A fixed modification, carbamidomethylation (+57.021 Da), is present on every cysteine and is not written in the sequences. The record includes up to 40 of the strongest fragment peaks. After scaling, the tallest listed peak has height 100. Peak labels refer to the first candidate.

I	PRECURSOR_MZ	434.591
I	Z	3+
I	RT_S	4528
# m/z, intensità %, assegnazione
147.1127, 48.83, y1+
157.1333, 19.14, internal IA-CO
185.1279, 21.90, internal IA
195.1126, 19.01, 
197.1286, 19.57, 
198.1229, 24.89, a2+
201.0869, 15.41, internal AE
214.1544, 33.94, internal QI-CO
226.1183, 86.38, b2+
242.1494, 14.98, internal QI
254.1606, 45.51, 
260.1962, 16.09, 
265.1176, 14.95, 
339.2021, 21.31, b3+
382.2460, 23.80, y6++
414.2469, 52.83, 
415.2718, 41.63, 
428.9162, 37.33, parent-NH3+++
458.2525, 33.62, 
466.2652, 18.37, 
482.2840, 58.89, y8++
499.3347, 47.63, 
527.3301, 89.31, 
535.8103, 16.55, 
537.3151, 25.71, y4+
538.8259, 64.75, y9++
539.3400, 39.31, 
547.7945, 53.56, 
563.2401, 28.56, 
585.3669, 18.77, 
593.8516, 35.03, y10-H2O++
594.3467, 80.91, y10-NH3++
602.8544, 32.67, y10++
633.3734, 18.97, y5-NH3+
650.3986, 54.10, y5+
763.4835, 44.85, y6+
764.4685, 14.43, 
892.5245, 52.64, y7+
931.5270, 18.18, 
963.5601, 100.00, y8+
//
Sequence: PQIAEIIRSFK (secure, 99%)
Modified residues: none; Molecular formula: C60H100N16O16; Intensity explained: 61%; Backbone bonds with an ion: 8 of 10; Protein: Pumilio homolog 3 (PUM3, Q15397); Residues: 229-239; Protein's organism: Homo sapiens; Measured neutral mass: 1300.751 Da; Order taken from the database: R8-F10

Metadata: Source species: Homo sapiens. Conditions of this sample: strain: NB4; material: cells; medium: RPMI-1640; method: label-free nanoLC-MS/MS, Q Exactive, Top10 HCD. Proteins were digested with trypsin. Fragmentation by HCD.